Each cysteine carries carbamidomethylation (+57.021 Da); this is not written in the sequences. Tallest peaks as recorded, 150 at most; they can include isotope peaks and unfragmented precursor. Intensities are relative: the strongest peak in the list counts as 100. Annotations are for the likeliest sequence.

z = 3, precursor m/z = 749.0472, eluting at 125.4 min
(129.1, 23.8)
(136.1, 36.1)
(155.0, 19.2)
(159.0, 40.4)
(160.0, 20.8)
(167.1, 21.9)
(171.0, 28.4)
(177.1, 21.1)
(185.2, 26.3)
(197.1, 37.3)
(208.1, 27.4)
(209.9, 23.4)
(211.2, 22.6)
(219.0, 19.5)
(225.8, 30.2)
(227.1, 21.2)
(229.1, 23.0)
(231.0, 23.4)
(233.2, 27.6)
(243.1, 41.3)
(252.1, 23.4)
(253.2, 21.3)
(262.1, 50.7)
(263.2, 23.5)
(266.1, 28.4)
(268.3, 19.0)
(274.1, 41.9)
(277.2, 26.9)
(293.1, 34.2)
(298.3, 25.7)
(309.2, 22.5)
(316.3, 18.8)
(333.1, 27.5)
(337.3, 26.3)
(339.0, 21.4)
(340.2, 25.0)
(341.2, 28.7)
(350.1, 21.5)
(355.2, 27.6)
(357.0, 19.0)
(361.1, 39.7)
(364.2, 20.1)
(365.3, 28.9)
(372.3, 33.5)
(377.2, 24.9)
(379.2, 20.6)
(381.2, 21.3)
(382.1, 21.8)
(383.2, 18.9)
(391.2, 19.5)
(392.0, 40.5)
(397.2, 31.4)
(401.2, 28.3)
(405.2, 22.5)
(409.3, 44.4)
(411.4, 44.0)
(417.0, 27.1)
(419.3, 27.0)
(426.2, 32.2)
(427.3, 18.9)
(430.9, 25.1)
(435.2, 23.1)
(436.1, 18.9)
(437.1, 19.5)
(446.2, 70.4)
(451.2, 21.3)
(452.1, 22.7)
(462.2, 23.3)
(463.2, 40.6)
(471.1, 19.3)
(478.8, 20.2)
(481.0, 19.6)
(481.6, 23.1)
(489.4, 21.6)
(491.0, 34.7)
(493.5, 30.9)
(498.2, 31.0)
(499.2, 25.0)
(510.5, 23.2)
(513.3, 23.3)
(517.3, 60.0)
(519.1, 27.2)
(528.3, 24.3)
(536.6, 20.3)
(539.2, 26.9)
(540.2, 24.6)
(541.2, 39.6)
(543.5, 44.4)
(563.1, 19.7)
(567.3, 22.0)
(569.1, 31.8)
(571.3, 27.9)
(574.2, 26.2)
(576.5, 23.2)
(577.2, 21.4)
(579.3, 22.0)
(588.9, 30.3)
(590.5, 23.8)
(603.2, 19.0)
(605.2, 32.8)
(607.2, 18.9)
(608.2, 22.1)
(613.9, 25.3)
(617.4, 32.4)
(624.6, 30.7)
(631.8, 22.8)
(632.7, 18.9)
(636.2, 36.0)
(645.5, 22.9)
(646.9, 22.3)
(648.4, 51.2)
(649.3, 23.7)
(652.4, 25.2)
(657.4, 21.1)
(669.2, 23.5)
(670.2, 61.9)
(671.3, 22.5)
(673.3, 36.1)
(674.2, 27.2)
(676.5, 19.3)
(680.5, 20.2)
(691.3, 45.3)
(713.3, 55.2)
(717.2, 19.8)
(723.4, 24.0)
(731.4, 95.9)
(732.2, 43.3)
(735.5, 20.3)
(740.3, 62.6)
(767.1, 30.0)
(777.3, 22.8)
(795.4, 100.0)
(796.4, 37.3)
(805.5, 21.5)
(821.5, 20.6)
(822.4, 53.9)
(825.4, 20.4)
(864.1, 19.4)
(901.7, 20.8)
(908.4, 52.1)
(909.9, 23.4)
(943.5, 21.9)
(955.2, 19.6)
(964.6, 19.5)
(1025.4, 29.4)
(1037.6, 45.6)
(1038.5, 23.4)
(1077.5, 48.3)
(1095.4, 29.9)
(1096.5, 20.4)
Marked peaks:
- 262.1: y2 +DK
- 333.1: y3 +A
- 446.2: y4 +L
- 517.3: y5 +A
- 648.4: y6 +M
- 795.4: y7 +F
- 908.4: y8 +I
- 1037.6: y9 +E
- 426.2: b4
- 691.3: b7 +PPA
- 822.4: b8 +M
- 491.0: b10++ +TG
- 1095.4: b11 +D
- 605.2: b12++ +L
- 129.1: y1-H2O
- 208.1: b2-H2O
- 673.3: b7-H2O
- 649.3: y6 13C
- 796.4: y7 13C
- 1038.5: y9 13C
- 1096.5: b11 13C
Plausible peptides:
1. QPLSPPAMTGDLEIFMALADK, probability 99%
Formula: C100H161N23O31S2 | Share of listed intensity explained: 20% | Cleavages seen: 13 of 20 | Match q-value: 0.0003 | From protein: Pyruvate, phosphate dikinase, chloroplastic (LOC101267346, A0A3Q7EHY3) | Order taken from the database: Q1-S4, P5-A7, T9-G10, D20-K21

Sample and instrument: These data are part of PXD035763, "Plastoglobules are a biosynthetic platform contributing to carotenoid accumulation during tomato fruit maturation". Sample origin: Solanum lycopersicum. Plastoglobules were isolated from chloroplasts of mature green tomato fruit and chromoplasts of ripe red fruit. Their proteomes were compared to test whether chromoplast plastoglobules act as a carotenoid biosynthesis platform. Two independent biological replicates were analysed per plastid type. The sample: strain: Micro-Tom; material: fruit plastoglobules. For digestion, trypsin was used. Spectra from Orbitrap Exploris 480. Fragment masses are of low resolution, good to about 0.5 m/z.